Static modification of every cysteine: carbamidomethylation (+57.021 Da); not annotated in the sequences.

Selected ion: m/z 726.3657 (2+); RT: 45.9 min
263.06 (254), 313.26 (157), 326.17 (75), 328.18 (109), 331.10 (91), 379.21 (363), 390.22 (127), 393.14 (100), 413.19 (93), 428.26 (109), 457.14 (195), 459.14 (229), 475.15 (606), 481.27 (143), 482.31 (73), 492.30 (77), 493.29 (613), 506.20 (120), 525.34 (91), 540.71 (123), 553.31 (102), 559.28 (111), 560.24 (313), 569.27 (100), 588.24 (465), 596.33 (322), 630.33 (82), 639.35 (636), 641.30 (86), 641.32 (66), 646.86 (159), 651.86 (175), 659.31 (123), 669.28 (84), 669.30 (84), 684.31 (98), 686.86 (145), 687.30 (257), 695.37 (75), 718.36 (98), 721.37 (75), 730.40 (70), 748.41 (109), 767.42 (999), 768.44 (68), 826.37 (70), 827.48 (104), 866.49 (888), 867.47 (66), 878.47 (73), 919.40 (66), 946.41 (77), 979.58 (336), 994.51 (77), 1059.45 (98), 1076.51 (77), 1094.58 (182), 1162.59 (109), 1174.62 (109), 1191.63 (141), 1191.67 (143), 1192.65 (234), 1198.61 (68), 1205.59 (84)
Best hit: [+42.0106]-MSPDLVQFIFGR, probability 0.90
Cleavages seen: 7 of 11
Protein: Quinol cytochrome oxidase polypeptide I (qoxB, A0A0H3C8Y3)
Organism: Caulobacter vibrioides
Neutral mass: 1450.717 Da
Labelled peaks: 379.21 = y3; 492.30 = y4; 639.35 = y5; 767.42 = y6; 866.49 = y7; 979.58 = y8; 1191.63 = y10; 596.33 = y10^2; 1174.62 = y10-NH3; 326.17 = internal-PDL

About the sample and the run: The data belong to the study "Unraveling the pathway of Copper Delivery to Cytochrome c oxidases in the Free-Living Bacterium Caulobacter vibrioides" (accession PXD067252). Source organism: Caulobacter vibrioides NA1000. Recorded for this sample: strain: NA1000; material: whole cells. The protein sample was treated with trypsin for digestion. The mass spectrometer used for acquisition was timsTOF Pro.